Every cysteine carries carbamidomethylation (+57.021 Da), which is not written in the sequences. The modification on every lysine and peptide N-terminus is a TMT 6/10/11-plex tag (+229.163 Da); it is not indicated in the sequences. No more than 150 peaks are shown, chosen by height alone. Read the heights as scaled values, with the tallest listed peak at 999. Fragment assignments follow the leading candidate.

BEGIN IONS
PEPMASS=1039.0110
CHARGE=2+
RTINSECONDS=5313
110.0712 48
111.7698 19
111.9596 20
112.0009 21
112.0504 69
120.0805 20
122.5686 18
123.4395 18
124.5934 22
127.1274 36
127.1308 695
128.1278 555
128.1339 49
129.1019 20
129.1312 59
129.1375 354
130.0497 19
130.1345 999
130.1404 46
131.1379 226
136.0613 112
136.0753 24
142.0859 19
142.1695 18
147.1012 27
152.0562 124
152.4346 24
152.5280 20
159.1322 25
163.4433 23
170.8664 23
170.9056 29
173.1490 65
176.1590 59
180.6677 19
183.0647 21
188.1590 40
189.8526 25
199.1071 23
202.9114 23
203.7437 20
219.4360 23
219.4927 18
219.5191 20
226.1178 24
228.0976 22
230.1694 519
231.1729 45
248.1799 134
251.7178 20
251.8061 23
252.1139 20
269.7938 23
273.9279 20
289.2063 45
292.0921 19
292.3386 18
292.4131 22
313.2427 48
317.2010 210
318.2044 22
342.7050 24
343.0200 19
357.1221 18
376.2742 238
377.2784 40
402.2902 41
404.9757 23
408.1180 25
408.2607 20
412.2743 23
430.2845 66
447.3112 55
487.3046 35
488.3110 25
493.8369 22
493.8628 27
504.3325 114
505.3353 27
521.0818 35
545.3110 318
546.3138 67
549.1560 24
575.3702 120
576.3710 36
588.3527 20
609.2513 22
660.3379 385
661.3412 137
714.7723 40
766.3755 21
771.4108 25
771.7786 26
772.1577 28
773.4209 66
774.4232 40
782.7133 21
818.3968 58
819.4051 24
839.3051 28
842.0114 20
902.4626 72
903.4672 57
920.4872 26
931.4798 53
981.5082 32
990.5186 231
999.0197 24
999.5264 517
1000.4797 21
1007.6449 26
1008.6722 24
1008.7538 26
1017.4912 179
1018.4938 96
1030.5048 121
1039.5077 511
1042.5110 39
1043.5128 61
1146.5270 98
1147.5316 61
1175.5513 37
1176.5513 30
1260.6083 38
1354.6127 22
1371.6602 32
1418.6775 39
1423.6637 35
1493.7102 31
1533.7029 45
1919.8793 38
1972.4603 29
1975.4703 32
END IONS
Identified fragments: 376.2742 is y1 +K | 504.3325 is y2 +Q | 575.3702 is y3 +A | 818.3968 is y4 +Y[Phospho] | 931.4798 is y5 +L | 1175.5513 is y7 +DE | 317.2010 is b1 +S | 430.2845 is b2 +I | 545.3110 is b3 +D | 660.3379 is b4 +D | 773.4209 is b5 +L | 902.4626 is b6 +E | 1017.4912 is b7 +D | 1146.5270 is b8 +E | 487.3046 is y2-NH3 | 1042.5110 is y6-H2O | 412.2743 is b2-H2O | 289.2063 is a1 | 402.2902 is a2 | 136.0753 is Y immonium | 230.1694 is tag ion | 127.1274 is reporter | 127.1308 is reporter | 128.1278 is reporter | 128.1339 is reporter | 129.1312 is reporter | 129.1375 is reporter | 130.1345 is reporter | 130.1404 is reporter | 131.1379 is reporter | 231.1729 is tag ion 13C | 318.2044 is b1 13C | 377.2784 is y1 13C | 505.3353 is y2 13C | 546.3138 is b3 13C | 576.3710 is y3 13C | 661.3412 is b4 13C | 774.4232 is b5 13C | 819.4051 is y4 13C | 903.4672 is b6 13C | 1018.4938 is b7 13C | 1147.5316 is b8 13C | 1176.5513 is y7 13C
Hits:
1. SIDDLEDELY[Phospho]AQK, 0.99
Chemical formula: C82[13C]8H144N17[15N]2O34P | Monoisotopic mass: 2076.0070 Da | Error: +0.2 ppm | Matched intensity: 62% | Backbone bonds with an ion: 12 of 12 | Precursor neutral mass: 2076.007 Da | Residues the ladder does not order: none

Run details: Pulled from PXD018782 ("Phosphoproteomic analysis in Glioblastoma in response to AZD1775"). Sample organism: Homo sapiens. Recorded for this sample: strain: patient-derived xenograft line GBM12; material: glioblastoma xenograft tumour tissue; health: glioblastoma; method: TMT5plex labelling. The proteins had been digested by trypsin. The experiment used HCD for fragmentation.